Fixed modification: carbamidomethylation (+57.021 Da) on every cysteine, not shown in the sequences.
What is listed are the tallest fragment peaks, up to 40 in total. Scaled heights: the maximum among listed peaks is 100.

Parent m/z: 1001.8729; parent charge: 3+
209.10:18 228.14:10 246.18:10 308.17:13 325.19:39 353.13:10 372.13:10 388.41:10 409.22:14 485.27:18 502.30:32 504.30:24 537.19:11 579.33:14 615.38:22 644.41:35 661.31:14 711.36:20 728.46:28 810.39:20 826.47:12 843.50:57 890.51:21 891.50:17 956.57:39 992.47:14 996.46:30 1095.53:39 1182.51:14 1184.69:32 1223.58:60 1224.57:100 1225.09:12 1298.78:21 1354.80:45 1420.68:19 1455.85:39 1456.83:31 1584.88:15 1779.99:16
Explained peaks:
246.18 y2 +VK
502.30 y4 +QQ
615.38 y5 +L
728.46 y6 +I
843.50 y7 +D
956.57 y8 +L
1184.69 y10 +DL
1354.80 y12 +GL
1455.85 y13 +T
890.51 y16 2+ +PVQ
209.10 b2 +AH
308.17 b3 +V
409.22 b4 +T
579.33 b6 +LG
810.39 b8 +CA
996.46 b10 +AD
1095.53 b11 +V
1224.57 b12 +Q[+0.9840]
661.31 b13 2+ +P
1420.68 b14 +V
485.27 y4-NH3
826.47 y7-NH3
504.30 b5-H2O
228.14 int VQ
325.19 int PVQ
First choice: AHVTLGCAADVQ[+0.9840]PVQTGLDLLDILQQVK
Conf.: 90%
Not ruled out: AHVTLGCAADVQPVQTGLDLLDILQQVK via the M+1 peak, 5%
Molecular formula: C131H219N35O43S; Matched intensity: 71%; Bond coverage: 19 of 27; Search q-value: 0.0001; From protein: 2',3'-cyclic-nucleotide 3'-phosphodiesterase (Cnp, P16330); Residues: 328-355; Protein's organism: Mus musculus; Order not fixed by the main ion series: A1-H2, L5-G6, C7-A8, A9-D10, G17-L18, D19-L20, V27-K28

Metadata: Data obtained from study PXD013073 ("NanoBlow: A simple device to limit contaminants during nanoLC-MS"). The sample was prepared from Mus musculus. Sample details: material: brain tryptic digest; dose: 100 ng peptide injected. Digestion protease: trypsin. Setup: Q Exactive, HCD.